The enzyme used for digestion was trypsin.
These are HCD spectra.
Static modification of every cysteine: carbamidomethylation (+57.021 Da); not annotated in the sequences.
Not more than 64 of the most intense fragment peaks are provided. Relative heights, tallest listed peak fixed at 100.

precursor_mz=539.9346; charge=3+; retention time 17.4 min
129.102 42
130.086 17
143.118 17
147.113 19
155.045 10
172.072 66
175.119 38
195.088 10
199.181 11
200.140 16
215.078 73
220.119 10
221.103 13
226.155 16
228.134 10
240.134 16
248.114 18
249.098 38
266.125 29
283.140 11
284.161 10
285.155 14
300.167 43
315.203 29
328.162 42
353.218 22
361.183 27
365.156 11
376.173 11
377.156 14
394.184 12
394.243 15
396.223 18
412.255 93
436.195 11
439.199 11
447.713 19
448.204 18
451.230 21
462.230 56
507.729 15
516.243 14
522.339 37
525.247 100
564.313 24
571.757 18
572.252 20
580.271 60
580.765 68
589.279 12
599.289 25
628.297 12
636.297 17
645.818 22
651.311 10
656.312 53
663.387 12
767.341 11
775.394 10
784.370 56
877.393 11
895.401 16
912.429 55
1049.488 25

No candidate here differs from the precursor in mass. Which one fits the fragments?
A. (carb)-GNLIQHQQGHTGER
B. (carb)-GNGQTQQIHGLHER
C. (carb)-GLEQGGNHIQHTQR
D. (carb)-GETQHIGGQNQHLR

A, (carb)-GNLIQHQQGHTGER. b and y ions with a match: 13 for A, 3 for B, 1 for C and 1 for D.

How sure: secure, 99%
Assigned peaks:
m/z 525.247: y9++
m/z 215.078: b2
m/z 580.765: y10-NH3++
m/z 580.271: y10-H2O++
m/z 784.370: y7
m/z 462.230: y4
m/z 912.429: y8
m/z 656.312: y6
m/z 300.167: a3
m/z 328.162: b3
m/z 175.119: y1
m/z 266.125: int(QH)
m/z 361.183: y3
m/z 1049.488: y9
m/z 599.289: y5
m/z 645.818: y11++
m/z 447.713: y8-H2O++
m/z 448.204: y8-NH3++
m/z 200.140: int(NL-CO)
m/z 895.401: y8-NH3
m/z 516.243: y9-H2O++
m/z 394.184: int(QHQ)
m/z 589.279: y10++
m/z 767.341: y7-NH3
m/z 195.088: int(GH)
m/z 228.134: int(NL)